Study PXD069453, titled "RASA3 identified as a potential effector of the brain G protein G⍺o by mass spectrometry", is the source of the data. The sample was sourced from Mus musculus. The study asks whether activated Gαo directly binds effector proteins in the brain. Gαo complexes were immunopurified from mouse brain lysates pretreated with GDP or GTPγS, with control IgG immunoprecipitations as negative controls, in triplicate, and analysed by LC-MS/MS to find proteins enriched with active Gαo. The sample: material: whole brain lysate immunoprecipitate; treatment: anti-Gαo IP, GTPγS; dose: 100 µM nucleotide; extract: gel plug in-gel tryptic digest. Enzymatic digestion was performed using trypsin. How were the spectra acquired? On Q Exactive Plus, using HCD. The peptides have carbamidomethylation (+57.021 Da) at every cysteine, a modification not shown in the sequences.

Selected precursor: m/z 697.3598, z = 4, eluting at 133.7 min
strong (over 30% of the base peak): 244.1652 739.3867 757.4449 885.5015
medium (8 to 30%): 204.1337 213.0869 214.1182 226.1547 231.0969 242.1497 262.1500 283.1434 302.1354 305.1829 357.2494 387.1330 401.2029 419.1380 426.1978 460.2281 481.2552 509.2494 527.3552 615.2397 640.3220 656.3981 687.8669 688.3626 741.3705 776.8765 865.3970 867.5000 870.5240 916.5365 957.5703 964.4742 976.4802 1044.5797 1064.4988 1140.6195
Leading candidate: IQFHNVKPECLDAYNSLTEAVLPK (0.99)
Molecular formula: C125H196N32O38S; Backbone bonds with an ion: 12 of 23; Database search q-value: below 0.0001; From protein: Protein NipSnap homolog 1 (Nipsnap1, O55125); Organism: Mus musculus; Precursor neutral mass: 2785.410 Da; Order taken from the database: I1-Q2, F3-N5, K7-D12, Y14-N15, A20-V21, P23-K24
Matched peaks:
int(TE-H2O)	213.0869
int(NV)	214.1182
y2-H2O	226.1547
int(TE)	231.0969
b2	242.1497
y2	244.1652
int(TEA)	302.1354
y3	357.2494
int(PEC)	387.1330
int(TEAV)	401.2029
b4-NH3	509.2494
y5	527.3552
int(PECLD)	615.2397
b5	640.3220
y6	656.3981
b6	739.3867
b12++	741.3705
y7	757.4449
b13++	776.8765
y8	870.5240
y9	957.5703